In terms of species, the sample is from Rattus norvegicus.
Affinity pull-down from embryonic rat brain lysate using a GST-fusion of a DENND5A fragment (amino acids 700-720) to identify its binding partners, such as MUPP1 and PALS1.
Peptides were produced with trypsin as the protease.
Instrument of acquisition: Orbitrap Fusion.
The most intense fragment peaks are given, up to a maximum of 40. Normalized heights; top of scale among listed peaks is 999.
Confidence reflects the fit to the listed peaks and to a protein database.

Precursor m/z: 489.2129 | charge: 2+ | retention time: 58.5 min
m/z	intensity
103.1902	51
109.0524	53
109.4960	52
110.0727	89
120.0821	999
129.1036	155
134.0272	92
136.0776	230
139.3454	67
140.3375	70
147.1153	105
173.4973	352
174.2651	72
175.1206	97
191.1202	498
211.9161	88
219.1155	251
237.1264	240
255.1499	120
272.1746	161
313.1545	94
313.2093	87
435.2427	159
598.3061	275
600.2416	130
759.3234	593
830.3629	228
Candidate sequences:
#1 FAC[+58.0055]YYPR, 0.99
Mods: carboxymethylation on C3
Molecular formula: C46H60N10O12S
Precursor mass error: -0.0 ppm
Intensity explained: 67%
Backbone bonds with an ion: 6 of 6
Fragment annotation:
mz,ion
120.0821,immonium F
759.3234,y5
191.1202,a2
598.3061,y4
219.1155,b2
136.0776,immonium Y
830.3629,y6
272.1746,y2
435.2427,y3
255.1499,y2-NH3
175.1206,y1